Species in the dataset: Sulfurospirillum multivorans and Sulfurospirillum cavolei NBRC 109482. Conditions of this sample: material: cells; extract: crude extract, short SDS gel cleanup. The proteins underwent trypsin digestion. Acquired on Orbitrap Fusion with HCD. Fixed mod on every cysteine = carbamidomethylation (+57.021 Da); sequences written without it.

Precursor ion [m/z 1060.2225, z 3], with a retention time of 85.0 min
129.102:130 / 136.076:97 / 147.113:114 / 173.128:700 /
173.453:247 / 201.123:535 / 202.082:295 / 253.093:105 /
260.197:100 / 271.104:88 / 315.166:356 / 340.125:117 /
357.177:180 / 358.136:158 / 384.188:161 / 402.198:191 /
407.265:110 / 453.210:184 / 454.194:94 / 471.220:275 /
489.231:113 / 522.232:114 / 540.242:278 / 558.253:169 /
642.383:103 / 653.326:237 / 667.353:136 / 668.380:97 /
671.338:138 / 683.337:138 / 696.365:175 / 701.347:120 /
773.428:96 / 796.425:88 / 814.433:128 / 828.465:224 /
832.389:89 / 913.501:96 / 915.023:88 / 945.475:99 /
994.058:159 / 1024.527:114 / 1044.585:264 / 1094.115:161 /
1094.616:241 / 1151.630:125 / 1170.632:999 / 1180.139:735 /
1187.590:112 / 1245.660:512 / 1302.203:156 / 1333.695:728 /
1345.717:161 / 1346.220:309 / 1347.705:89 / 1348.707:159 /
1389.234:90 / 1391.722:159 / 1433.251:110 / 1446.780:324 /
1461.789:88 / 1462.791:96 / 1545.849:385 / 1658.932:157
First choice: SINSSSLMGDVTGTGLIVIYPYNKNFFIK
Conf.: 0.99
Theoretical neutral mass: 3177.6420 Da; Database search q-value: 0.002; From protein: Porin (SMUL_3013, A0AA86DZD5); Cleavage: one end was not made by the enzyme
Peak identities: 129.102 [y1-18], 136.076 [Imm-Y], 147.113 [y1], 173.128 [a2], 201.123 [b2], 202.082 [int NS], 260.197 [y2], 315.166 [b3], 384.188 [b4-18], 402.198 [b4], 407.265 [y3], 471.220 [b5-18], 489.231 [b5], 558.253 [b6-18], 667.353 [y10(2+)], 668.380 [y5], 671.338 [b7-18], 773.428 [y12(2+)], 915.023 [y15(2+)], 994.058 [y17(2+)], 1044.585 [y18(2+)], 1094.115 [y19(2+)], 1094.616 [y19(2+) M+1], 1151.630 [y20(2+)], 1170.632 [y9], 1180.139 [y21(2+)], 1245.660 [y22(2+)], 1302.203 [y23(2+)], 1333.695 [y10], 1345.717 [y24(2+)], 1346.220 [y24(2+) M+1], 1389.234 [y25(2+)], 1446.780 [y11], 1545.849 [y12], 1658.932 [y13]